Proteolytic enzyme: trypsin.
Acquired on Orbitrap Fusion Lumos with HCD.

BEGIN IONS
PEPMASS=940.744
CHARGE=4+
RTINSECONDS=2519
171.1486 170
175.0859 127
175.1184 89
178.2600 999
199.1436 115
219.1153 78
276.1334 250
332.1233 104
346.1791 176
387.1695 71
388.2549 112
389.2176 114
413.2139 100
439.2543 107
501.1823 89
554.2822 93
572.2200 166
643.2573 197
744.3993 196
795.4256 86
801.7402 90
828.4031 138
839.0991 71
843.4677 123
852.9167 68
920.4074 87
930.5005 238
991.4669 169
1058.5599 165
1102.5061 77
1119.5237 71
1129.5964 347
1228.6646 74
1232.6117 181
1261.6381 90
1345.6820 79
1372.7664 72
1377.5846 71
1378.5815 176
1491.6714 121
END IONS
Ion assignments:
175.12,y(1)
744.40,y(6)
843.47,y(7)
930.50,y(8)
1058.56,y(9)
1129.60,y(10)
1228.66,y(11)
Candidates:
* QM[Oxidation]GVPVHINIEEIRKPELDGM[Oxidation]LVAQSVAQQLER (confidence 60%)
Measured neutral mass: 3758.947 Da